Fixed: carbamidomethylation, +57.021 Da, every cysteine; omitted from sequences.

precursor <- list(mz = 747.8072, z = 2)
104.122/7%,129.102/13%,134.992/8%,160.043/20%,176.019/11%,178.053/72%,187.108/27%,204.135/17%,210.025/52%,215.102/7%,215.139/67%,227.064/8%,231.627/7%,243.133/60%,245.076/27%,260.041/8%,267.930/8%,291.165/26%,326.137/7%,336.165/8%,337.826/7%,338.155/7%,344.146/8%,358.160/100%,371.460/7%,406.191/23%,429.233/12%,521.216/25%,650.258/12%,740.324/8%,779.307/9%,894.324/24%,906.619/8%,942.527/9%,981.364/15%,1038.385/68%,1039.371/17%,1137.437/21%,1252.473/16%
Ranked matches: {"IEDVGSDEEDDSGK": "very strong, 99%"}
Modifications: none | Error: -0.5 ppm | Intensity explained: 67% | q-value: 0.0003 | Protein match: Heat shock protein HSP 90-beta (Hsp90ab1, P11499) | Precursor neutral mass: 1493.600 Da | Residues whose order the peaks leave open: I1-E2, G13-K14
Identified fragments: {"y1-18": 129.102, "y2-17": 187.108, "y2": 204.135, "int. DV": 215.102, "a2": 215.139, "int. ED-18": 227.064, "b2": 243.133, "int. ED": 245.076, "y3": 291.165, "int. EDV": 344.146, "b3": 358.160, "y4": 406.191, "y5": 521.216, "y6": 650.258, "y7": 779.307, "y8": 894.324, "y9": 981.364, "y10": 1038.385, "y11": 1137.437, "y12": 1252.473}

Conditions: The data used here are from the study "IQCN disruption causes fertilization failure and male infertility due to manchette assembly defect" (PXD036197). The sample is from Mus musculus. Sample conditions: strain: C57BL/6J; material: testis; time: 8 weeks of age; extract: calmodulin immunoprecipitation eluate. The protease used was trypsin. Spectra from Q Exactive HF. Fragment m/z values are singly charged equivalents where a charge could be assigned, and as recorded otherwise.